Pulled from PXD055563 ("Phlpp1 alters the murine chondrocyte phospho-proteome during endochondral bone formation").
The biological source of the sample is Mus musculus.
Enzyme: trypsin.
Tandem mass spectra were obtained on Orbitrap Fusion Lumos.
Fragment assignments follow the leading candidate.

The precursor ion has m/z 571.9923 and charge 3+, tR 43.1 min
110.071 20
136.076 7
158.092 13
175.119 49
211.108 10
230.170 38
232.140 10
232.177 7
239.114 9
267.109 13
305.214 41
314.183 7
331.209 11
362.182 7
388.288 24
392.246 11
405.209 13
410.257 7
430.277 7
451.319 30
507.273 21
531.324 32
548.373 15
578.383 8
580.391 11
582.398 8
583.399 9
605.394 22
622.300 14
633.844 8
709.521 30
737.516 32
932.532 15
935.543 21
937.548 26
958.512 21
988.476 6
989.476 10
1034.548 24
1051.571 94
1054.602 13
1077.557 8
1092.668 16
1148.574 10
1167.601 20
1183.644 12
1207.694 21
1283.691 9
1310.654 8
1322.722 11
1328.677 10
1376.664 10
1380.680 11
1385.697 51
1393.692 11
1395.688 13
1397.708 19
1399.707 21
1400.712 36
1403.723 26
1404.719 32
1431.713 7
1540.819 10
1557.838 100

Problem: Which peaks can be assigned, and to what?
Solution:
y1-17 158.092
y1 175.119
y2 232.140
whole tag 305.214
y3-17 314.183
y3 331.209
b1 392.246
y4 430.277
b2 507.273
y5 531.324
b3 622.300
b6-18^2 633.844
b4 1054.602
y7 1092.668
b5 1183.644
y8 1207.694
y9 1322.722

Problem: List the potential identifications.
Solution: (+304.21)-SN(+0.98)DK(+304.21)ETVVGR
Estimated confidence: 99%
Other contenders: none in contention

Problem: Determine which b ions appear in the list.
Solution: b1, b2, b3, b4 and b5.

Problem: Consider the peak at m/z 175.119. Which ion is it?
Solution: Peak m/z 175.119 -> y1: the last residue (R), charge 1+.

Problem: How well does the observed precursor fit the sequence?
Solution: The m/z calculates to 571.9924, so the error is -0.2 ppm.

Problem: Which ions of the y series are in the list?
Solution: y1, y2, y3, y4, y5, y7, y8 and y9.